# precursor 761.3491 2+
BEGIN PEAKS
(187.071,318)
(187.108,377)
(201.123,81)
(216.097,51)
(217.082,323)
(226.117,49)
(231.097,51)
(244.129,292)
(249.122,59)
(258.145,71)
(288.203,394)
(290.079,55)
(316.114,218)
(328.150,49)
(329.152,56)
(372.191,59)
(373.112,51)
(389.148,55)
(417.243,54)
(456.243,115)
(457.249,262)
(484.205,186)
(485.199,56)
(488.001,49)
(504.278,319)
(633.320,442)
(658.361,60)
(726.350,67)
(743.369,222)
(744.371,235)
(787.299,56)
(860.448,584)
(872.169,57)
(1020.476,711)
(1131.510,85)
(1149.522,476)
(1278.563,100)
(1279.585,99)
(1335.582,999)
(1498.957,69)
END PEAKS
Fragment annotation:
y2 +LR	288.203
y3 +E	417.243
y4 +S	504.278
y5 +E	633.320
y7 +VQ	860.448
y8 +C(cam)	1020.476
y9 +E	1149.522
y10 +E	1278.563
y11 +G	1335.582
b2 +SV	187.108
b3 +G	244.129
y6-H2O	743.369
y6-H2O(2+)	372.191
y9-H2O	1131.510
b3-H2O	226.117
b5-H2O	484.205
int(GE)	187.071
int(ES)	217.082
int(EC(cam))	290.079
int(GEE)	316.114
int(EC(cam)V)	389.148
Candidate: SVGEEC(cam)VQESELR (confidence 99%)
Modifications: carbamidomethylation on C6
Molecular formula: C60H100N18O26S
Error: +3.9 ppm
Backbone bonds with an ion: 9 of 12
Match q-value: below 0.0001
Source protein: tyrosine--tRNA ligase (LMXM_14_1370, E9APY5)
Order not fixed by the main ion series: S1-V2, V7-Q8, L12-R13

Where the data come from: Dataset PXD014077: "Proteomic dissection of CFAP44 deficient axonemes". The biological material was derived from Leishmania mexicana MHOM/GT/2001/U1103. Experimental condition: strain: MHOM/GT/2001/U1103 Cas9 T7; material: flagellar skeletons (axonemes) of promastigotes; genotype: parental (Cas9 T7); extract: detergent- and salt-insoluble flagellar skeleton fraction. Protease for the digest: trypsin. MS2 spectra: HCD, acquired on Q Exactive.